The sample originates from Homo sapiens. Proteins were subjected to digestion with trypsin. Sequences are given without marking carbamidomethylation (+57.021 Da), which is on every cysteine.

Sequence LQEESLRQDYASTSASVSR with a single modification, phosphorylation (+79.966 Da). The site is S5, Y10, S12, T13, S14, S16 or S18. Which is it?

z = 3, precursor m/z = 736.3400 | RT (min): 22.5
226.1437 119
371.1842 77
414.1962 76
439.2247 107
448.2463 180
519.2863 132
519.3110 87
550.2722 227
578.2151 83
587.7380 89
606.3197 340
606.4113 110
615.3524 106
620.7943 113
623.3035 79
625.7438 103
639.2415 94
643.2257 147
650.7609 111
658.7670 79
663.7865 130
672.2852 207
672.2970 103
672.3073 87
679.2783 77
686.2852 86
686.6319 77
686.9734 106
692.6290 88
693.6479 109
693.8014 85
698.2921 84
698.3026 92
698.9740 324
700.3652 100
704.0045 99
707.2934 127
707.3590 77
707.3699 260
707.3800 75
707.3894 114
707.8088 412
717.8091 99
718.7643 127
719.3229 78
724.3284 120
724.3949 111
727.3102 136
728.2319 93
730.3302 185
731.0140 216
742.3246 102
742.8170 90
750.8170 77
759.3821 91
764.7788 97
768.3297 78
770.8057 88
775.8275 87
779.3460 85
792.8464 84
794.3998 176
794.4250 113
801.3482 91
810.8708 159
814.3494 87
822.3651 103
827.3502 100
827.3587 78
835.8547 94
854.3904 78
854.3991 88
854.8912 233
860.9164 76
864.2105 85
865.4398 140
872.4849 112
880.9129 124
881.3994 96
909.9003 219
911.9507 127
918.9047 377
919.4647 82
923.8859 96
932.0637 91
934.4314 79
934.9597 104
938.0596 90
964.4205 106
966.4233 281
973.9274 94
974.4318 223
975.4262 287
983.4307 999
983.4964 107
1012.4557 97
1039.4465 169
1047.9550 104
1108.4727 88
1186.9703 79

The answer is Y10, corresponding to LQEESLRQDY(+79.97)ASTSASVSR. It is Y10, and not S12, that fits b11(2+) at 707.2934, y8 at 794.3998 and y9 at 865.4398. Localization to Y10 is in line with y7 at 707.3699, y8 at 794.3998 and y9 at 865.4398; localization to T13 is not. With the modification on Y10 there is a fit to y6 at 606.3197, y7 at 707.3699 and y8 at 794.3998; with it on S14 there is not.

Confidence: 99%
Peak annotations:
* 448.25 = y4
* 519.29 = y5
* 550.27 = b9(2+)
* 606.32 = y6
* 643.23 = internal RQDY(+79.97)
* 698.30 = b11-18(2+)
* 707.29 = b11(2+)
* 707.37 = y7
* 730.33 = parent-18(3+)
* 750.82 = b12(2+)
* 792.85 = b13-17(2+)
* 794.40 = y8
* 801.35 = b13(2+)
* 810.87 = y14(2+)
* 835.85 = b14-18(2+)
* 854.39 = y15(2+)
* 865.44 = y9
* 909.90 = y16-18(2+)
* 918.90 = y16(2+)
* 923.89 = b16(2+)
* 964.42 = b17-18(2+)
* 974.43 = y17-18(2+)
* 983.43 = y17(2+)
* 1108.47 = y10